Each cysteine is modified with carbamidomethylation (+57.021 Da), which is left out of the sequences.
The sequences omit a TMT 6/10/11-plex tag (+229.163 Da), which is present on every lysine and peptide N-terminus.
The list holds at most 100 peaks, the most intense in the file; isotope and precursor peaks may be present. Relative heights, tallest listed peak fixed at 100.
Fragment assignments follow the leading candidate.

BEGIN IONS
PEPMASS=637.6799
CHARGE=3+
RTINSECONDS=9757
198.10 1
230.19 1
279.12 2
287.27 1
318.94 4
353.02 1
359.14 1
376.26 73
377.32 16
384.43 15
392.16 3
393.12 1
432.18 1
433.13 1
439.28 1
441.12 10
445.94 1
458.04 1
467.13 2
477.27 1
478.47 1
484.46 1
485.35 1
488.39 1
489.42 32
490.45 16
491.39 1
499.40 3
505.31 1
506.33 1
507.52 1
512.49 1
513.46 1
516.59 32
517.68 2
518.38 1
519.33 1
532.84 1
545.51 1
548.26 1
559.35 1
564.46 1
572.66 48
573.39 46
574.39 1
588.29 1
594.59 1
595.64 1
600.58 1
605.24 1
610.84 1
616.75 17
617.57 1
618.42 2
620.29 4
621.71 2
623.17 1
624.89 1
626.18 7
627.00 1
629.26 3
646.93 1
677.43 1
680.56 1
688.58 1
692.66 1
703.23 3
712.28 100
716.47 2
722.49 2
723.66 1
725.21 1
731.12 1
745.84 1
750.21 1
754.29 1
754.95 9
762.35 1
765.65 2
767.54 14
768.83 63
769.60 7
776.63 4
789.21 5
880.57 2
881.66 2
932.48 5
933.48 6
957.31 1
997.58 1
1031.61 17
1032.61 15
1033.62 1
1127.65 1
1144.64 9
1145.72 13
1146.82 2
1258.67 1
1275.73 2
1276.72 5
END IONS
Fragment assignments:
- y1, 376.26
- y2, 489.42
- y3++, 318.94
- y4, 767.54
- y4++, 384.43
- y5, 880.57
- y5++, 441.12
- b6, 932.48
- b7, 1031.61
- b7++, 516.59
- b8, 1144.64
- b8++, 572.66
- b9, 1275.73
- b10++, 712.28
- b11++, 768.83
- a3, 573.39
- y1 M+1, 377.32
Candidates, best first:
- IEEDSEVLMM[Oxidation]IK [80%]
- IEEDSEVLM[Oxidation]MIK [20%]
The peaks do not settle the modification site.
Protein match: Protein CutA (CUTA, O60888)
Location: 113-124
Observed mass: 1910.018 Da

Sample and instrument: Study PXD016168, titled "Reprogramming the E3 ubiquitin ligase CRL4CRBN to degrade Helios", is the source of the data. Taxon: Homo sapiens. Experimental condition: run type: fraction series; strain: Jurkat; material: cells; health: T-cell acute lymphoblastic leukemia cell line; time: 4 hours; tmt channels: vehicle (DMSO) x3, ALV1 1 µM, ALV2 1 µM; fraction: 11. Digest: trypsin. Mass spectrometer: Orbitrap Fusion Lumos. Fragmentation method: CID. Fragment m/z values are accurate only to about 0.5.